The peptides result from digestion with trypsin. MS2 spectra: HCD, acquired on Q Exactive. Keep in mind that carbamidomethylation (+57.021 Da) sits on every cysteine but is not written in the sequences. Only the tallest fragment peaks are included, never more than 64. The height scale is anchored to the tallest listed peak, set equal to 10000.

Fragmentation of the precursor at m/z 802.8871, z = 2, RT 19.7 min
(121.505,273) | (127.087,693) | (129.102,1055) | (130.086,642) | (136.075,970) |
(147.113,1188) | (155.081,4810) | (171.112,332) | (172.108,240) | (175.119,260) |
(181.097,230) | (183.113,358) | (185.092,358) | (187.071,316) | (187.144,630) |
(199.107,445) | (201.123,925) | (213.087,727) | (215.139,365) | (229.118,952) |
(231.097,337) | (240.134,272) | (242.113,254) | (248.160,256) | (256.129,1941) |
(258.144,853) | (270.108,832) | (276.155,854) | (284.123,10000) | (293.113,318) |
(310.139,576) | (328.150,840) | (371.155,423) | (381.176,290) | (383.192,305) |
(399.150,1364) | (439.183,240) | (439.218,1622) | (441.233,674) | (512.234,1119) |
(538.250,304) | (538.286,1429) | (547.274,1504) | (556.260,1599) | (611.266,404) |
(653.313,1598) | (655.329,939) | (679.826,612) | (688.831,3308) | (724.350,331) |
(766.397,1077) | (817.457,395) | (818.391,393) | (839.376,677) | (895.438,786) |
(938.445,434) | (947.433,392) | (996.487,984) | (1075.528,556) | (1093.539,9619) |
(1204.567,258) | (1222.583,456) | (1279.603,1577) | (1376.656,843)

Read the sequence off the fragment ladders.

The precursor appears at m/z 802.8871 with charge 2+; its neutral mass is 1603.760 Da.

y ions read from the C-terminal end; the starting point is water plus a proton (19.018):
y1 147.113: +128.095 = K
y2 276.155: +129.042 = E
y3 439.218: +163.063 = Y
y4 538.286: +99.068 = V
y5 653.313: +115.027 = D
y6 766.397: +113.084 = L/I
y7 895.438: +129.041 = E
y8 996.487: +101.049 = T
y9 1093.539: +97.052 = P
y10 1222.583: +129.044 = E
y11 1279.603: +57.020 = G
y12 1376.656: +97.053 = P
How far from the last y ion to MH+? 228.11 = perhaps D + L/I, or E + V, or M + P (order unknown)

b-ion ladder, read starting at the N-terminus, from a single proton (1.007):
b2 229.118: +228.111 = perhaps D + L/I, or E + V, or M + P (order unknown)
b4 383.192: +154.074 = perhaps G + P (order unknown)
b5 512.234: +129.042 = E
b 839.376: +327.142 = a gap of unknown composition

From these steps alone: [228.111 Da]PGEPTELDVYEK. Each L may be isoleucine.

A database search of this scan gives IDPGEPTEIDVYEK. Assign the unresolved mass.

The gap of 228.111 is ID, calculated 228.111.
Peptide mass: 1603.762 Da (calculated).

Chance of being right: 0.99
Peak annotations: int PGE at 284.123, y9 at 1093.539, int PG at 155.081, y12^2 at 688.831, y3 at 439.218, int PTEID at 556.260, y5 at 653.313, y11 at 1279.603, y9^2 at 547.274, y4 at 538.286, int DPGE at 399.150, y1 at 147.113, b5 at 512.234, y6 at 766.397, y1-H2O at 129.102, y8 at 996.487, imm Y at 136.075, b2 at 229.118, int PTEIDV at 655.329, a2 at 201.123, y2 at 276.155, y2-H2O at 258.144, y12 at 1376.656, int EPT at 328.150, int DPG at 270.108, y7 at 895.438, int DP at 213.087, int PG-CO at 127.087, b8 at 839.376, int PTEI at 441.233, y1-NH3 at 130.086, y12-H2O^2 at 679.826, int EPT-H2O at 310.139, y9-H2O at 1075.528, y10 at 1222.583, int PT at 199.107, int PGEPTE at 611.266, int DP-CO at 185.092, int TE at 231.097, int PT-CO at 171.112, int YE at 293.113, int GE at 187.071, b4 at 383.192, int PGEP at 381.176, y10-H2O at 1204.567, int PT-H2O at 181.097